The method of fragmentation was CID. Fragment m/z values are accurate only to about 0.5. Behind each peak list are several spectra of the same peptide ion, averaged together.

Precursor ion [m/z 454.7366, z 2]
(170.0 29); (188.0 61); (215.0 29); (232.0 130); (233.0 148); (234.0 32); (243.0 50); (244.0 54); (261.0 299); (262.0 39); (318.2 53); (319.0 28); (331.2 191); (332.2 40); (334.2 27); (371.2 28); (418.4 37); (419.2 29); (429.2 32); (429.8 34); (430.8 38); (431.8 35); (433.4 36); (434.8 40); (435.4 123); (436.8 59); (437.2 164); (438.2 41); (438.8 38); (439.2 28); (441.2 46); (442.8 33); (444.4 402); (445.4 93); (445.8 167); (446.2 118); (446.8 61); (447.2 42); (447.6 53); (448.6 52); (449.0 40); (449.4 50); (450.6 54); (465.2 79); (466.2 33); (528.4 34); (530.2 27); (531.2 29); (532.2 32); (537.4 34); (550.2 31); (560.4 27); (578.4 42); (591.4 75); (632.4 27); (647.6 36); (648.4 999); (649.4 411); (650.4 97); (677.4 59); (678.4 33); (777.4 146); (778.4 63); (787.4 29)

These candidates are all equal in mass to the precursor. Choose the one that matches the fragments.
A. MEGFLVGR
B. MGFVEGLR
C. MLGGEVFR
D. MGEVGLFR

The answer is MEGFLVGR, option A. A count of matched b and y ions gives 11 for A, 2 for B, 3 for C and 4 for D.

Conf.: 99%
Assignments:
648.4  y6
649.4  y6 isotope
444.4  y4
261.0  b2
331.2  y3
445.8  parent-H2O++
437.2  a4
233.0  a2
777.4  y7
232.0  y2
445.4  y4 isotope
465.2  b4
591.4  y5
778.4  y7 isotope
677.4  b6
318.2  b3
243.0  b2-H2O
578.4  b5
678.4  b6 isotope
466.2  b4 isotope